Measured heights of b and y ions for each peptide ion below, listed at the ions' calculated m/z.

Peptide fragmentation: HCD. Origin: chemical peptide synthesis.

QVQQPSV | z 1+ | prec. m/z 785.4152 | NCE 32
205.118 (29) [y2]
228.134 (38) [b2]
302.171 (100) [y3]
356.193 (81) [b3]
430.230 (13) [y4]
484.251 (29) [b4]
558.288 (3) [y5]
668.336 (3) [b6]

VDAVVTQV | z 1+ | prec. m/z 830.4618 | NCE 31
215.103 (14) [b2]
246.145 (13) [y2]
286.140 (100) [b3]
347.193 (16) [y3]
385.208 (82) [b4]
446.261 (4) [y4]
484.277 (11) [b5]
585.324 (3) [b6]
713.383 (2) [b7]

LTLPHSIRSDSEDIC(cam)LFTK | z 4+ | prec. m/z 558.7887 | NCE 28
147.113 (8) [y1]
215.139 (16) [b2]
248.160 (13) [y2]
334.675 (8) [y5(2+)]
391.217 (4) [y6(2+)]
395.229 (19) [y3]
484.576 (9) [b13(3+)]
508.313 (25) [y4]
560.809 (2) [b10(2+)]
603.293 (26) [y15(3+)]
635.644 (75) [y16(3+)]
668.344 (57) [y5]
668.846 (8) [b12(2+)]
673.339 (17) [y17(3+)]
707.021 (27) [y18(3+)]
726.360 (100) [b13(2+)]
781.428 (8) [y6]
782.902 (18) [b14(2+)]
792.390 (3) [y13(2+)]
835.906 (14) [y14(2+)]
862.917 (7) [b15(2+)]
896.455 (5) [y7]
904.436 (8) [y15(2+)]
952.962 (22) [y16(2+)]

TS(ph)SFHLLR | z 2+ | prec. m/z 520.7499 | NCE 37
175.119 (55) [y1]
269.677 (55) [y4(2+)]
288.203 (45) [y2]
343.211 (13) [y5(2+)]
386.727 (5) [y6(2+)]
401.287 (80) [y3]
538.346 (100) [y4]
685.414 (41) [y5]
772.446 (10) [y6]

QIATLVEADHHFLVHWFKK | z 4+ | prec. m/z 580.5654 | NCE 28
147.113 (29) [y1]
242.150 (14) [b2]
275.208 (12) [y2]
313.187 (3) [b3]
373.211 (15) [y5(2+)]
422.276 (10) [y3]
422.745 (3) [y6(2+)]
460.256 (19) [y10(3+)]
522.277 (13) [y12(3+)]
552.821 (4) [y8(2+)]
565.291 (28) [y13(3+)]
598.314 (65) [y14(3+)]
608.355 (26) [y4]
621.351 (17) [y9(2+)]
636.009 (50) [y15(3+)]
669.691 (23) [y16(3+)]
689.880 (25) [y10(2+)]
693.371 (37) [y17(3+)]
725.050 (10) [b18(3+)]
738.386 (3) [b13(2+)]
745.414 (15) [y5]
747.394 (12) [y11(2+)]
782.912 (38) [y12(2+)]
844.483 (8) [y6]
847.434 (100) [y13(2+)]
896.968 (67) [y14(2+)]
953.510 (21) [y15(2+)]
1004.034 (3) [y16(2+)]
1104.635 (3) [y8]

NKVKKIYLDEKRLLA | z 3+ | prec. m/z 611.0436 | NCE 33
203.139 (6) [y2]
243.145 (39) [b2]
342.214 (22) [b3]
365.235 (28) [y6(2+)]
422.748 (20) [y7(2+)]
437.779 (9) [b7(2+)]
472.324 (16) [y4]
479.290 (16) [y8(2+)]
494.321 (10) [b8(2+)]
551.835 (8) [b9(2+)]
560.822 (19) [y9(2+)]
600.419 (25) [y5]
617.364 (16) [y10(2+)]
681.411 (45) [y11(2+)]
729.462 (35) [y6]
745.459 (94) [y12(2+)]
794.993 (100) [y13(2+)]
844.489 (70) [y7]
874.551 (12) [b7]
957.573 (35) [y8]
1120.636 (35) [y9]
1233.720 (13) [y10]